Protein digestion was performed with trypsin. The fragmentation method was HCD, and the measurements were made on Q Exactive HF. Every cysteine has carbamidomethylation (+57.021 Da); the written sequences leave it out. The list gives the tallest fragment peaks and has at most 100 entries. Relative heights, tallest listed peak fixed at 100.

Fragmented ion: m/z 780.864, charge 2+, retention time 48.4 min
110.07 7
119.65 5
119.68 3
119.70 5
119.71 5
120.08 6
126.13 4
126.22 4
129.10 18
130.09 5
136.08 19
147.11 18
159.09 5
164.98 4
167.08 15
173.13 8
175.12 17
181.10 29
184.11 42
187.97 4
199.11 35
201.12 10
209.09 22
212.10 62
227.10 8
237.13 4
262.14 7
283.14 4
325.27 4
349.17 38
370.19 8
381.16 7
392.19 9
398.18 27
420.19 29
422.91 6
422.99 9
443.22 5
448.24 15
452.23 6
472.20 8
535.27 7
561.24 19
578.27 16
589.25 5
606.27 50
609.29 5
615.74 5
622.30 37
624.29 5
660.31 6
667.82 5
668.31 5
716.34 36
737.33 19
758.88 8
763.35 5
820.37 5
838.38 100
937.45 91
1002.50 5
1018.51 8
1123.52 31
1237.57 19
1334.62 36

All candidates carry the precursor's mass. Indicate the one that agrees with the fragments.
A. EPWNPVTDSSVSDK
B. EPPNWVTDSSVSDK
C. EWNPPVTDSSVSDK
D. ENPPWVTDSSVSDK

B

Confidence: 0.99
Ion assignments: {"y8": 838.38, "y9": 937.45, "int. PN": 212.10, "b5-H2O": 606.27, "int. PN-CO": 184.11, "y3": 349.17, "y6": 622.30, "y13++": 716.34, "y12": 1334.62, "a2": 199.11, "y10": 1123.52, "b4-H2O": 420.19, "int. PNW": 398.18, "b2-H2O": 209.09, "y7": 737.33, "y11": 1237.57, "y1-H2O": 129.10, "y1": 147.11, "y4": 448.24, "int. VT": 201.12, "int. VT-CO": 173.13, "b2": 227.10, "y5": 535.27, "y2": 262.14, "imm. W": 159.09, "y1-NH3": 130.09, "b5": 624.29, "y8-H2O": 820.37, "y12++": 667.82}